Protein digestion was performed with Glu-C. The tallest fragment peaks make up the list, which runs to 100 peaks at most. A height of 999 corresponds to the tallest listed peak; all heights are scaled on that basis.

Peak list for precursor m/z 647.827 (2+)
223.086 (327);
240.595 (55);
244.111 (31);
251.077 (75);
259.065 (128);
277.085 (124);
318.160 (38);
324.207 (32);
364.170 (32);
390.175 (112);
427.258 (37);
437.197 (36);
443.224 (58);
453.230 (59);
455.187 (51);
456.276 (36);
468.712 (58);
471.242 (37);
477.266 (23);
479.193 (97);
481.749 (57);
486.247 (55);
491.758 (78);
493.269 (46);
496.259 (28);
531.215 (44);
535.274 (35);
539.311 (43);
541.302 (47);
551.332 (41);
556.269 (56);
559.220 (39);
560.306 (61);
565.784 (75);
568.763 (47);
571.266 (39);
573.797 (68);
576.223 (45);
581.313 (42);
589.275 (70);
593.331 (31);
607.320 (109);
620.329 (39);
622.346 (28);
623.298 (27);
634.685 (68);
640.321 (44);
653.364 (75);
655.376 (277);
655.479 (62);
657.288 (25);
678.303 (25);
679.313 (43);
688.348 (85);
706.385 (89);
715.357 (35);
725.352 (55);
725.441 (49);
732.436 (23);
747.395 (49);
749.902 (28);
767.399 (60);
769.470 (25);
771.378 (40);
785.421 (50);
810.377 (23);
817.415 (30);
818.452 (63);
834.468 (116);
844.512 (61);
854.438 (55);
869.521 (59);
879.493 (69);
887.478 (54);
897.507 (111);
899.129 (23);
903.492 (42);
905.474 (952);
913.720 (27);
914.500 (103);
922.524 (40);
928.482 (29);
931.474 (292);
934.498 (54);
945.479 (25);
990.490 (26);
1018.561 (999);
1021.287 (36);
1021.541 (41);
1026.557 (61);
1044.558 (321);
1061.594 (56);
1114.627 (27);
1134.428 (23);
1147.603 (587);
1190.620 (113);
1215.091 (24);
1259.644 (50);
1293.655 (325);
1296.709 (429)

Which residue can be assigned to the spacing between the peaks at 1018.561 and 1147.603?
Peak-to-peak difference 129.042; matches glutamate (E), residue mass 129.043.

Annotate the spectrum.
b10-NH3++ 565.784
y5-H2O 571.266
y5 589.275
b5 607.320
y6 688.348
b6 706.385
b7-NH3 817.415
b8-H2O 887.478
b8 905.474
y8 931.474
b9 1018.561
y9-H2O 1026.557
y9 1044.558
b10 1147.603

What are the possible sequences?
SYLDKVQALEE, probability 99%